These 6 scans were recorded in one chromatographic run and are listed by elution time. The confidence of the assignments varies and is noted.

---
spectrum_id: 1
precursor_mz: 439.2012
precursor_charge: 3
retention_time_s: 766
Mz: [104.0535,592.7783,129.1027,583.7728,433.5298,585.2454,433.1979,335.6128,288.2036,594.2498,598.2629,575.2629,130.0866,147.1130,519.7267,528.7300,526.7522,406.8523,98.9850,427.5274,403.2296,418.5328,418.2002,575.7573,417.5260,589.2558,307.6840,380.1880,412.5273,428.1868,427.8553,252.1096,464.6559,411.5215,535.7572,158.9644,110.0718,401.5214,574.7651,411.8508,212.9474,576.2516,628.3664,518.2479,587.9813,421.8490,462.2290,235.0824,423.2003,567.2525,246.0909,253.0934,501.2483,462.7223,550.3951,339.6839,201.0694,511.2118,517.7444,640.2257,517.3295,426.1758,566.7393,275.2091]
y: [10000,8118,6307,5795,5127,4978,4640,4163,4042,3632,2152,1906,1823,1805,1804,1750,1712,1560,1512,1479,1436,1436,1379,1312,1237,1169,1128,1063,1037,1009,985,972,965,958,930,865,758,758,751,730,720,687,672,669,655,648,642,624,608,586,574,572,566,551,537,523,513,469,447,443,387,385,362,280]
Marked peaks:
* 104.0535 = immonium M
* 129.1027 = y1-H2O
* 130.0866 = y1-NH3
* 147.1130 = y1
* 246.0909 = b2
* 275.2091 = y2
* 433.1979 = p-H2O+++
* 433.5298 = p-NH3+++
* 462.2290 = y7-H2O++
* 462.7223 = y7-NH3++
* 464.6559 = b7++
* 526.7522 = y8-H2O++
* 535.7572 = y8++
* 583.7728 = y9-H2O++
* 585.2454 = b9++
* 592.7783 = y9++
ID: MNEEKEELKK and a calcium ion in place of two protons (+37.947 Da), position not fixed by the fragments (strong)
Protein match: TNFAIP3-interacting protein 1 (TNIP1, Q15025); Taxon: Homo sapiens

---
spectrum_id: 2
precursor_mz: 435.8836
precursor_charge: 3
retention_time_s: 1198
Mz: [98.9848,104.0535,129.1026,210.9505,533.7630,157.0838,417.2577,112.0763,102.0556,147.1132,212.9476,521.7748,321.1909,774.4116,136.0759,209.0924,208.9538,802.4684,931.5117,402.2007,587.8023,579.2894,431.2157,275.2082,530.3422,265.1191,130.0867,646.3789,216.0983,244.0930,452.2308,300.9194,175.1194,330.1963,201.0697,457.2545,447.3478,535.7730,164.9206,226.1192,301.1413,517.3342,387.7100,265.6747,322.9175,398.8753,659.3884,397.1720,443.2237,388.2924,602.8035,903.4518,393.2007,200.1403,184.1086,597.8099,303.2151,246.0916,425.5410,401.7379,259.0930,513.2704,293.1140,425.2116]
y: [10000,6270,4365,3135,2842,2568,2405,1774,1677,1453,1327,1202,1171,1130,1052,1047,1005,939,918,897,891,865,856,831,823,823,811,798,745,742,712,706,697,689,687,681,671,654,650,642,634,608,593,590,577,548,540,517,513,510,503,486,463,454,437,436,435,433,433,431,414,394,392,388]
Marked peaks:
* 102.0556 = immonium E
* 104.0535 = immonium M
* 129.1026 = y1-H2O
* 130.0867 = y1-NH3
* 147.1132 = y1
* 246.0916 = b2
* 275.2082 = y2
* 388.2924 = y3
* 401.7379 = y6++
* 457.2545 = y7-H2O++
* 517.3342 = y4
* 521.7748 = y8-H2O++
* 579.2894 = y9-NH3++
* 587.8023 = y9++
* 646.3789 = y5
* 802.4684 = y6
* 931.5117 = y7
ID: MNEEK(fo)EELKK (strong)
Elemental formula: C54H92N14O21S; Matched intensity: 32%; Bond coverage: 9 of 9; Protein match: TNFAIP3-interacting protein 1 (TNIP1, Q15025); Taxon: Homo sapiens

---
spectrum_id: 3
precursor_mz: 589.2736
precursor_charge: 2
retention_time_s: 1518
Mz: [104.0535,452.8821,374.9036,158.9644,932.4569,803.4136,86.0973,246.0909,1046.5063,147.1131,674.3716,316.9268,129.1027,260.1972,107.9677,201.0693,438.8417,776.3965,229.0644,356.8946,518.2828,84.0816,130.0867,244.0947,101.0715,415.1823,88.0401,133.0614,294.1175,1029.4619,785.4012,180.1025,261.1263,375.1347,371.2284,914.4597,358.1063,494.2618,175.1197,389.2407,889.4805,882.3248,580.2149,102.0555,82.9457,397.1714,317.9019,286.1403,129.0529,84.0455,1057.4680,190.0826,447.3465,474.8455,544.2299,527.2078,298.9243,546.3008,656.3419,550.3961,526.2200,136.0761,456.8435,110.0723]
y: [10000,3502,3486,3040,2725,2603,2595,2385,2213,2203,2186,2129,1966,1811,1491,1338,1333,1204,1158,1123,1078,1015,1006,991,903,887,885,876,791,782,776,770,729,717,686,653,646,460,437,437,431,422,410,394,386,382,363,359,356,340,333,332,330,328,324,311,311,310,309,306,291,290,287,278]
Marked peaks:
* 84.0455 = immonium E-H2O
* 84.0816 = immonium K-NH3
* 86.0973 = immonium L/I
* 102.0555 = immonium E
* 104.0535 = immonium M
* 129.1027 = y1-H2O
* 130.0867 = y1-NH3
* 147.1131 = y1
* 229.0644 = b2-NH3
* 244.0947 = int. NE
* 246.0909 = b2
* 260.1972 = y2
* 286.1403 = int. EK(fo)
* 358.1063 = b3-NH3
* 371.2284 = y3-H2O
* 375.1347 = b3
* 389.2407 = y3
* 397.1714 = int. EEK(fo)-H2O
* 415.1823 = int. EEK(fo)
* 518.2828 = y4
* 544.2299 = int. EEK(fo)E
* 674.3716 = y5
* 785.4012 = y6-H2O
* 803.4136 = y6
* 932.4569 = y7
* 1046.5063 = y8
ID: MNEEK(fo)EELK (strong)
Elemental formula: C48H80N12O20S; Matched intensity: 56%; Bond coverage: 8 of 8; Protein match: TNFAIP3-interacting protein 1 (TNIP1, Q15025); Taxon: Homo sapiens

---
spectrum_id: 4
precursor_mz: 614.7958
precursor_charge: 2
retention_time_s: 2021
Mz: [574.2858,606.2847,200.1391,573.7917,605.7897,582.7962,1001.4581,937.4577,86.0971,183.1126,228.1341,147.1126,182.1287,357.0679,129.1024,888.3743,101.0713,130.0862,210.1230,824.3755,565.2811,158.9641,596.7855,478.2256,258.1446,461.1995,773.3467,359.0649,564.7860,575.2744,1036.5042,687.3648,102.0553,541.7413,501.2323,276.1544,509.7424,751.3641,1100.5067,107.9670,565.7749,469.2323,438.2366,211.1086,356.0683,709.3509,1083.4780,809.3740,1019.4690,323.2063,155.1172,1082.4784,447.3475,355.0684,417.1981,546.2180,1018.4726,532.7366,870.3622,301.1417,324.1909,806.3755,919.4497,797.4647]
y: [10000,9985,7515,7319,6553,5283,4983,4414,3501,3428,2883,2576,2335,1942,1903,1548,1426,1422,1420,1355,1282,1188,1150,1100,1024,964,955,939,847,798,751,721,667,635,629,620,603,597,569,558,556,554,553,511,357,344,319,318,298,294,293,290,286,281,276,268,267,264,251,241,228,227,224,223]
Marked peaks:
* 86.0971 = immonium L/I
* 101.0713 = a1
* 129.1024 = y1-H2O
* 130.0862 = y1-NH3
* 147.1126 = y1
* 200.1391 = a2
* 210.1230 = b2-H2O
* 211.1086 = b2-NH3
* 228.1341 = b2
* 323.2063 = b3-H2O
* 324.1909 = b3-NH3
* 438.2366 = b4-H2O
* 469.2323 = y8-CH4SO++
* 501.2323 = y8++
* 546.2180 = y4
* 582.7962 = p-CH4SO++
* 605.7897 = p-H2O++
* 606.2847 = p-NH3++
* 709.3509 = y6-CH4SO
* 773.3467 = y6
* 824.3755 = y7-CH4SO
* 870.3622 = y7-H2O
* 888.3743 = y7
* 937.4577 = y8-CH4SO
* 1001.4581 = y8
* 1082.4784 = b9
* 1083.4780 = b9 isotope
ID: QVLDNLTM(ox)EK with a sodium ion in place of a proton (+21.982 Da) (unlocalised) (strong)
Protein match: Keratin, type I cytoskeletal 9 (KRT9, P35527); Taxon: Homo sapiens

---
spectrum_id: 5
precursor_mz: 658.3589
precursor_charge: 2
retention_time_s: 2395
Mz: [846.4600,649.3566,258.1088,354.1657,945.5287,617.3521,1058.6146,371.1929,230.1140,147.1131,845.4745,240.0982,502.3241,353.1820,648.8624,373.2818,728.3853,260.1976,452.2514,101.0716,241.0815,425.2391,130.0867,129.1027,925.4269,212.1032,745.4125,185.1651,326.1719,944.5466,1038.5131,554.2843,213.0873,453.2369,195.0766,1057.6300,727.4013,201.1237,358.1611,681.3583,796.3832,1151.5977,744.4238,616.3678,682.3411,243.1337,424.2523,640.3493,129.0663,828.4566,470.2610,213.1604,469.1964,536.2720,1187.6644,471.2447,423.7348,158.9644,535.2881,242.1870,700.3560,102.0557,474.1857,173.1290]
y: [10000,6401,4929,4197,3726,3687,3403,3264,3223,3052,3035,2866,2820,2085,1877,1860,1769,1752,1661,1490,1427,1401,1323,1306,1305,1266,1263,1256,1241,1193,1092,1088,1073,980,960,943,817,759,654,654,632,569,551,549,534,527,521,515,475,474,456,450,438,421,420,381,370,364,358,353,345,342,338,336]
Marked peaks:
* 101.0716 = a1
* 102.0557 = immonium E
* 129.1027 = y1-H2O
* 130.0867 = y1-NH3
* 147.1131 = y1
* 173.1290 = int. VT-CO
* 185.1651 = int. LV-CO
* 201.1237 = int. VT
* 213.1604 = int. LV
* 230.1140 = a2
* 240.0982 = b2-H2O
* 241.0815 = b2-NH3
* 242.1870 = y2-H2O
* 243.1337 = int. EL
* 258.1088 = b2
* 260.1976 = y2
* 353.1820 = b3-H2O
* 354.1657 = b3-NH3
* 358.1611 = int. N(deam)EL
* 371.1929 = b3
* 373.2818 = y3
* 423.7348 = y7++
* 452.2514 = b4-H2O
* 453.2369 = b4-NH3
* 470.2610 = b4
* 471.2447 = int. N(deam)ELL
* 474.1857 = int. TQN(deam)E
* 502.3241 = y4
* 554.2843 = b5-NH3
* 617.3521 = y5
* 649.3566 = p-H2O++
* 681.3583 = b6-H2O
* 682.3411 = b6-NH3
* 727.4013 = y6-H2O
* 728.3853 = y6-NH3
* 745.4125 = y6
* 796.3832 = b7-H2O
* 828.4566 = y7-H2O
* 846.4600 = y7
* 925.4269 = b8-H2O
* 945.5287 = y8
* 1038.5131 = b9-H2O
* 1058.6146 = y9
* 1151.5977 = b10-H2O
* 1187.6644 = y10
ID: QELVTQN(deam)ELLK (strong)
Elemental formula: C57H98N14O21; Matched intensity: 82%; Bond coverage: 10 of 10; Protein match: TNFAIP3-interacting protein 1 (TNIP1, Q15025); Taxon: Homo sapiens

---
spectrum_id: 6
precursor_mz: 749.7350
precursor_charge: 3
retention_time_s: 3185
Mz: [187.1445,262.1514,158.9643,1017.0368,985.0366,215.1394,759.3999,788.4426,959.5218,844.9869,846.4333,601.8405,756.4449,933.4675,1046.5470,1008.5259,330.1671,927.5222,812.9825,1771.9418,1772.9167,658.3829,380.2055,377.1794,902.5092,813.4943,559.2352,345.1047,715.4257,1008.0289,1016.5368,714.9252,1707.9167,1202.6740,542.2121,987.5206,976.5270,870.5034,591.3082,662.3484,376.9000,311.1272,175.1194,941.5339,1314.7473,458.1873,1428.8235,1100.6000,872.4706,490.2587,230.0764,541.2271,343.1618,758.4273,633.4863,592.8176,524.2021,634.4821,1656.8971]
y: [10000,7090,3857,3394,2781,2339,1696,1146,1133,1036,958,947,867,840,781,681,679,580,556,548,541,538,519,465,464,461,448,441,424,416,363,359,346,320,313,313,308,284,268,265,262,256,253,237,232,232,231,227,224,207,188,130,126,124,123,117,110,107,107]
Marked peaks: no ion series assigned
ID: unknown

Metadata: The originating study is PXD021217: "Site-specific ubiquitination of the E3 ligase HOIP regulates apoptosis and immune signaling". The sample is from Homo sapiens. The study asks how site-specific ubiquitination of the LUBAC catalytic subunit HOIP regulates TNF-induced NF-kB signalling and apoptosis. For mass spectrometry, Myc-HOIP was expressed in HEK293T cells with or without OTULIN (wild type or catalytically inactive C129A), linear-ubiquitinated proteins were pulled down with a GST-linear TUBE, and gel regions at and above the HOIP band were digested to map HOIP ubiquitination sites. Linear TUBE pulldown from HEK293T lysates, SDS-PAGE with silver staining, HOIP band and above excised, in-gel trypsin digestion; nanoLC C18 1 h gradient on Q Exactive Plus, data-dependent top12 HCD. Sample conditions: strain: HEK293T; material: cells; extract: GST-linear TUBE pulldown, in-gel tryptic digest. Cleaved with trypsin. Fragmentation method: HCD.